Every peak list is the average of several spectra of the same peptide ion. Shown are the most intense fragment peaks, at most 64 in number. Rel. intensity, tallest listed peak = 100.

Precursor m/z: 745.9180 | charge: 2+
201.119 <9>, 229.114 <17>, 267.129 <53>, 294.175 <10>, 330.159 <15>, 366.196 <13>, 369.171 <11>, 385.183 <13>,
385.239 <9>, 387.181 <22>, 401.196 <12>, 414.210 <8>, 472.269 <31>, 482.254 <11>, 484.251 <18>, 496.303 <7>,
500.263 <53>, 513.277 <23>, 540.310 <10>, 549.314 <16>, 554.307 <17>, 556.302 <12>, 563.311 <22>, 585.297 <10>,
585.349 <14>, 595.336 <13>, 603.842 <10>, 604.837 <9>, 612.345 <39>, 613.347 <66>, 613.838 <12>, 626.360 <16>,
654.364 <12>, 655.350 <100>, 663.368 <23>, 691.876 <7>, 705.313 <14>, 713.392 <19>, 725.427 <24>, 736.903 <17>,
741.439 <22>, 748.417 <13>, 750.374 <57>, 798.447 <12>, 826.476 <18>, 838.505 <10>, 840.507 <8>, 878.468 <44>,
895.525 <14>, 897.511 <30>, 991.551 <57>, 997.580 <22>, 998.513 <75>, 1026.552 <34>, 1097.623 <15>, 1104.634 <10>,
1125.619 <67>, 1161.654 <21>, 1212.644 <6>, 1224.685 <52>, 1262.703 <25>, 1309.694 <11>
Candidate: VETGLLKPGMVVTF (99%)
PTMs: none | Molecular formula: C69H115N15O19S | Calculated monoisotopic mass: 1489.8214 Da | Share of listed intensity explained: 63% | Cleavages seen: 10 of 13 | Order taken from the database: V1-E2, P8-M10
Fragment assignments:
b11: 1125.619
b6: 613.347
y9: 991.551
y7: 750.374
b5: 500.263
y2: 267.129
b12: 1224.685
y8: 878.468
b10: 1026.552
a5: 472.269
y12: 1262.703
b13++: 663.368
b4: 387.181
b7: 741.439
b11++: 563.311
y11: 1161.654
PGMVV internal: 484.251
b11-H2O++: 554.307
b2: 229.114
prec-H2O++: 736.903
a11: 1097.623
b3: 330.159
a6: 585.349
y3: 366.196
b6-H2O: 595.336
PGMV internal: 385.183
b13-H2O++: 654.364
ETGL internal: 401.196
b5-H2O: 482.254
b4-H2O: 369.171
y10: 1104.634
b12-H2O++: 603.842
PGMVVT internal: 585.297
a2: 201.119
TGLL internal: 385.239
KPGM internal: 414.210

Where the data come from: Taxonomy: Zea mays. Ions fragmented via CID.